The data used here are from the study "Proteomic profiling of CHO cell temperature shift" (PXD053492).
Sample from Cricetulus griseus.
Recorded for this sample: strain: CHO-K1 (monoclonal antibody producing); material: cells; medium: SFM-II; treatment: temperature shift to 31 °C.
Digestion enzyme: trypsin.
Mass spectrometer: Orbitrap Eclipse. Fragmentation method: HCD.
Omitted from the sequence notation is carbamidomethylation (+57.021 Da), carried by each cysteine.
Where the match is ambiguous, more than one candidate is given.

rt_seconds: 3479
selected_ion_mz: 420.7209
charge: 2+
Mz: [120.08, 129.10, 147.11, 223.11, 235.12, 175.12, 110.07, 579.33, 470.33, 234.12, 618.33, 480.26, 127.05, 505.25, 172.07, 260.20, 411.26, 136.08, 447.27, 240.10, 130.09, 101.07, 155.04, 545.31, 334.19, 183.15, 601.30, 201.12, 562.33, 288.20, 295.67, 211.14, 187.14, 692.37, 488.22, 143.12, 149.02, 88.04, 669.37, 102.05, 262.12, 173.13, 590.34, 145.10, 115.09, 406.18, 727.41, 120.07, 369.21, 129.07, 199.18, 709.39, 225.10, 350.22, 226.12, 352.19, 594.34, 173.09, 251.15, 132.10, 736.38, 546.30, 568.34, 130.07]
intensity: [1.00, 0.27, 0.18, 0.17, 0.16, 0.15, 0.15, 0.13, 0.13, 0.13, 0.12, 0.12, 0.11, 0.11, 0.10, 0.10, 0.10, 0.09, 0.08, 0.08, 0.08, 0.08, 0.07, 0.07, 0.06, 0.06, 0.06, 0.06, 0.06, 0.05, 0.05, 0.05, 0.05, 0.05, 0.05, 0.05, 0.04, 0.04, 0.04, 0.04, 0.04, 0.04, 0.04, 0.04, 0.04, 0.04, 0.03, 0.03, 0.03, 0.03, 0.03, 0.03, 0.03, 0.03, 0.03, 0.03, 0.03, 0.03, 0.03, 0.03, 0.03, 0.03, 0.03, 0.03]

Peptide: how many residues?
Residues: 7.

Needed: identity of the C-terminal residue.
The residue is arginine (R).

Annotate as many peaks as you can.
{"175.12": "y1 +R", "480.26": "y4 +AFS", "579.33": "y5 +V", "262.12": "b2 +NF", "234.12": "a2", "120.08": "imm. F"}

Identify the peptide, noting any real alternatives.
NFVAFSR
How sure: 90%

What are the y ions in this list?
y1, y4 and y5.

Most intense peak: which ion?
m/z 120.08 represents imm. F, namely the immonium ion of phenylalanine.

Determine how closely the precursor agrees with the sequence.
The expected m/z is 420.7218, making the error -2.1 ppm.